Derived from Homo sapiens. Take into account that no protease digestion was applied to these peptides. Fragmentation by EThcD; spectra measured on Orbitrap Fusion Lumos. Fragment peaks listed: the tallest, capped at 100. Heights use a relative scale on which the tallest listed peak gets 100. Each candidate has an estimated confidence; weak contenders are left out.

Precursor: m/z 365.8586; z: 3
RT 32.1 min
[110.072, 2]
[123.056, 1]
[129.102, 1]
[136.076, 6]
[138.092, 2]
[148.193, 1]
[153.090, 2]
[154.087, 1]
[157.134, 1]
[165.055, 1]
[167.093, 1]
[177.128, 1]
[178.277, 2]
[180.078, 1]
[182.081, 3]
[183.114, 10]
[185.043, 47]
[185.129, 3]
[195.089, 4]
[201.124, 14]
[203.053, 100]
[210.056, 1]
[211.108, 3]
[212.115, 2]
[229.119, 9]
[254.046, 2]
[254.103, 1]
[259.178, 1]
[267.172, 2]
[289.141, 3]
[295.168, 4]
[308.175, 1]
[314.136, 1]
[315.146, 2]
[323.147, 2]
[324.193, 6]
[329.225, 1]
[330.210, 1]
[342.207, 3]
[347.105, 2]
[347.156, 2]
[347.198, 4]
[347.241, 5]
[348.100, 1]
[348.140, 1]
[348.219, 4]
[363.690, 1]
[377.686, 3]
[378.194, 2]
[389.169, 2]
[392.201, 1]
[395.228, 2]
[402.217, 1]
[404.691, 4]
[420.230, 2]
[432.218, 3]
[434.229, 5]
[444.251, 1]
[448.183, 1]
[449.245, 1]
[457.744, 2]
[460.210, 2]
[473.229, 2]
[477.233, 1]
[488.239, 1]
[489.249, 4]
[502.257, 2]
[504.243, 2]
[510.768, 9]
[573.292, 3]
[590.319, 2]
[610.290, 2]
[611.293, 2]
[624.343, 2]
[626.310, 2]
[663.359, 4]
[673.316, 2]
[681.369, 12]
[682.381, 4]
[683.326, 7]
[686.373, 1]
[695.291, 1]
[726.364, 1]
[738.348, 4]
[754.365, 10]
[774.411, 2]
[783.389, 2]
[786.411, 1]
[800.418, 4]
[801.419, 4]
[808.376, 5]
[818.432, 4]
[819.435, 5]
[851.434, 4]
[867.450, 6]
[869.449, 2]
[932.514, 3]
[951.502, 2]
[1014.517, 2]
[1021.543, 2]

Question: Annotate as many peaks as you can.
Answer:
y1 +Y: 182.08
y2 +L: 295.17
y3 +H: 432.22
y4 +G: 489.25
y5 +H: 626.31
y6 +G: 683.33
y7 +A: 754.37
y7²⁺: 377.69
y8 +L: 867.45
y8²⁺: 434.23
z4: 473.23
z5 +H: 610.29
z7 +AG: 738.35
z8 +L: 851.43
b2 +EV: 229.12
b3 +L: 342.21
b9²⁺: 457.74
c6: 624.34
c7 +G: 681.37
c8 +H: 818.43
z5+H: 611.29
z9+H: 951.50
b2-H2O: 211.11
b3-H2O: 324.19
b4-H2O: 395.23
b8-H2O: 783.39
b8-H2O²⁺: 392.20
a2: 201.12
int(GHL): 308.18
int(AGHG): 323.15
int(GHGH): 389.17
imm H: 110.07
imm Y: 136.08

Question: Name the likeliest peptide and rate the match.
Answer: EVLAGHGHLY
Conf.: almost certain

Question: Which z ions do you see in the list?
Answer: z4, z5, z7 and z8.

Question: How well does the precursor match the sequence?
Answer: From the calculated m/z, 365.8576, an error of +2.8 ppm follows.

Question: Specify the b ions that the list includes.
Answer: b2, b3 and b9.